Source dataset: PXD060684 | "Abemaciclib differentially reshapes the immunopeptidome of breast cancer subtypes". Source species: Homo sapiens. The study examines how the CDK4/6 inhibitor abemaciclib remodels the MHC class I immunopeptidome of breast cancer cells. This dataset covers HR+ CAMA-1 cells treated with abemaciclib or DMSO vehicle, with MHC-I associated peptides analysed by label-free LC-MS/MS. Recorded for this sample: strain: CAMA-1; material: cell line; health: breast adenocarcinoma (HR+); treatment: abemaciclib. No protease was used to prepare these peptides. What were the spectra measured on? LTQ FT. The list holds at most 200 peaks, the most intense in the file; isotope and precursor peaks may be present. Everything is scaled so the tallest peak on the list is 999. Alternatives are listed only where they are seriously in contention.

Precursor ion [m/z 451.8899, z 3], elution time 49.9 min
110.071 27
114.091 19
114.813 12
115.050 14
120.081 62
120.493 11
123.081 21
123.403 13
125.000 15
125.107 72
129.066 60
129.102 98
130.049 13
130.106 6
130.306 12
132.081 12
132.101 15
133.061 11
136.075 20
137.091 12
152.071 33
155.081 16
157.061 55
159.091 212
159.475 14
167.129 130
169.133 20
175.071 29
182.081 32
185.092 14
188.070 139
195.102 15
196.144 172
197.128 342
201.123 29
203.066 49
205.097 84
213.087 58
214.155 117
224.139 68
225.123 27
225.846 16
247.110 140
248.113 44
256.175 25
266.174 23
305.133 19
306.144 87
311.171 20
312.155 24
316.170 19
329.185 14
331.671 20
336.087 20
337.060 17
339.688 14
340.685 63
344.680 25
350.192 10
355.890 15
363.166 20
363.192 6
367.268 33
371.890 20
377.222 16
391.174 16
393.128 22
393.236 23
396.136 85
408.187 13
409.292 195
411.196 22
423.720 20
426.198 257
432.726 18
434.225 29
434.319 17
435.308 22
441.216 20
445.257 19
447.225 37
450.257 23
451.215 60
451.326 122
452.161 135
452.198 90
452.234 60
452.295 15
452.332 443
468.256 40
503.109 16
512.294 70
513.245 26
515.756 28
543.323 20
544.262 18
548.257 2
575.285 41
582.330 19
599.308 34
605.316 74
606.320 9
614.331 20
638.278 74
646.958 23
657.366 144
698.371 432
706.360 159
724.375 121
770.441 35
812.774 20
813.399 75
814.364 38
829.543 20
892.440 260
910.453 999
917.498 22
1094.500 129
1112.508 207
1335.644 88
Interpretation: QISDPDVRHTW
Estimated confidence: very strong
Formula: C59H88N18O19
Calculated monoisotopic mass: 1352.6473 Da
Matched intensity: 49%
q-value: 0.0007
Protein match: Plexin-A3 (PLXNA3, P51805)
Species: Homo sapiens
Observed mass: 1352.648 Da
Order taken from the database: Q1-I2, R8-H9
Peak annotations: 110.07 [H immonium], 159.09 [W immonium], 175.07 [internal SD-CO], 185.09 [internal DP-CO], 201.12 [internal IS], 203.07 [internal SD], 205.10 [y1], 213.09 [internal DP], 214.16 [a2], 224.14 [b2-H2O], 225.12 [b2-NH3], 256.18 [internal VR], 306.14 [y2], 311.17 [b3-H2O], 312.16 [b3-NH3], 329.19 [b3], 340.69 [y5-H2O(2+)], 393.24 [internal VRH], 426.20 [b4-H2O], 447.23 [b8-H2O(2+)], 468.26 [internal PDVR], 513.25 [y8(2+)], 515.76 [b9-H2O(2+)], 575.29 [b10(2+)], 599.31 [y4], 605.32 [internal PDVRH], 606.32 [internal PDVRH 13C], 638.28 [b6-H2O], 698.37 [y5], 706.36 [internal PDVRHT], 813.40 [y6], 892.44 [y7-H2O], 910.45 [y7], 1094.50 [y9-H2O], 1112.51 [y9]